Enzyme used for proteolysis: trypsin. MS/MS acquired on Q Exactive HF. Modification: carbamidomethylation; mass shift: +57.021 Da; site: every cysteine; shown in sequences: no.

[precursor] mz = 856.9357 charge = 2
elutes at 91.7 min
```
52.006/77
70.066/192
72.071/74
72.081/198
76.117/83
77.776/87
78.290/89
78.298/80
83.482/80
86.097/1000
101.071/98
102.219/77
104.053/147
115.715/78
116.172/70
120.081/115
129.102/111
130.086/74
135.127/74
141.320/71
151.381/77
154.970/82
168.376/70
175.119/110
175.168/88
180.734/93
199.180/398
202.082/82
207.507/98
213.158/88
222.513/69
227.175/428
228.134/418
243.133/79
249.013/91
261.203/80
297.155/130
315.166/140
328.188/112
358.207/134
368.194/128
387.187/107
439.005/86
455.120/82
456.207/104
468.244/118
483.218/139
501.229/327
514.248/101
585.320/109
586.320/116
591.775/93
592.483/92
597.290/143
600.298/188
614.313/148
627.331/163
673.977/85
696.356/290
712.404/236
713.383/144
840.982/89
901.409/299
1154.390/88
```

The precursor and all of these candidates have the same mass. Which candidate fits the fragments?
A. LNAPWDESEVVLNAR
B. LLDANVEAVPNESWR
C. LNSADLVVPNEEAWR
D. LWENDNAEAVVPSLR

C - LNSADLVVPNEEAWR. b and y ion matches: 2 for A, 2 for B, 7 for C and 1 for D.

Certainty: 99%
Assignments:
imm. P 70.066
imm. V 72.081
imm. L/I 86.097
y1 175.119
int NS 202.082
int LV 213.158
b2 228.134
b3-18 297.155
b3 315.166
int DLV 328.188
b4-18 368.194
int SADL 387.187
b5-18 483.218
b5 501.229
a6 586.320
b6-17 597.290
b6 614.313
b7-17 696.356
b7 713.383
y7 901.409